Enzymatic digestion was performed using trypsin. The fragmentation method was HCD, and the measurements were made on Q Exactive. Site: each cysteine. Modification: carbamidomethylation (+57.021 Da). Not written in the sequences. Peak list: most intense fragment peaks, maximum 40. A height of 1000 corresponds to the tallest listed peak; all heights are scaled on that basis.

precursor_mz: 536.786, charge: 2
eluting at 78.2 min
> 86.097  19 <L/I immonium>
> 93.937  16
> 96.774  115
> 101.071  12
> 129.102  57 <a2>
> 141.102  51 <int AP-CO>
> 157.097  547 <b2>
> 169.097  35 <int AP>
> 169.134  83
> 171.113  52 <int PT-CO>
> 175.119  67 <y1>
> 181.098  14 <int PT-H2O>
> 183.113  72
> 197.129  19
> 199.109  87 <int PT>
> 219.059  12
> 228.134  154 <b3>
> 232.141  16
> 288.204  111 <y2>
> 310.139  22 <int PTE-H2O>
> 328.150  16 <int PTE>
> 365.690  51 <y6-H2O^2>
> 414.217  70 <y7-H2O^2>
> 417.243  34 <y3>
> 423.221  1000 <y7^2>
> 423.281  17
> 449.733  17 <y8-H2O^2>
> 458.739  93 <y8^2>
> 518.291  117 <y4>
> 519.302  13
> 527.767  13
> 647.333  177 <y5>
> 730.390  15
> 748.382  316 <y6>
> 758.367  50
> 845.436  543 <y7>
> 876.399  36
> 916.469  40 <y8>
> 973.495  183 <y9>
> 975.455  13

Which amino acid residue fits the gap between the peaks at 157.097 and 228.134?
The observed gap, 71.037, agrees with the residue mass of alanine (A), 71.037.

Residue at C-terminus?
Arginine [R].

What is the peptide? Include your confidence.
VGAPTETELR (99%)

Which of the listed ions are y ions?
y1, y2, y3, y4, y5, y6, y7, y8 and y9.